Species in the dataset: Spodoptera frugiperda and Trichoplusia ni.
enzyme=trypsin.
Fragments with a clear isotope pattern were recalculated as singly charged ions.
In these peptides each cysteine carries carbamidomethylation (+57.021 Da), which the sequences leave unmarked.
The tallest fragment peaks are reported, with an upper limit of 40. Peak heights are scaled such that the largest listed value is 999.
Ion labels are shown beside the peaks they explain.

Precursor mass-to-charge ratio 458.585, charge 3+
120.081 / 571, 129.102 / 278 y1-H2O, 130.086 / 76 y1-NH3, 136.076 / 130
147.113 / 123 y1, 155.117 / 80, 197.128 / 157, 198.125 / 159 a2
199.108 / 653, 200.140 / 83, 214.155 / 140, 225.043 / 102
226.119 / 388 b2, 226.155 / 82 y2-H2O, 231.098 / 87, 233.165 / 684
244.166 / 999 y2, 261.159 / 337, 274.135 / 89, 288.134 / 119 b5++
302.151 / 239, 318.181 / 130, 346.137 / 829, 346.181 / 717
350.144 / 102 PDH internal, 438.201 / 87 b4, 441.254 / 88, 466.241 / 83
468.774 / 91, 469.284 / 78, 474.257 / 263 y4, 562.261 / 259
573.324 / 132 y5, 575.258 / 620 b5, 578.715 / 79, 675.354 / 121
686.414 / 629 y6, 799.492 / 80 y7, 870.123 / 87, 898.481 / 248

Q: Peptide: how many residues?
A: A total of 12 residues.

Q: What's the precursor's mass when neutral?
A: 1372.733 Da; that is (m/z − 1.00728) times 3.

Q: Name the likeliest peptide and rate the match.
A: {"PQPDHILVTEPK": "99%"}

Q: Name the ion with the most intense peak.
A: m/z: 244.166 | Ion: y2 | Description: the last 2 residues (PK), charge 1+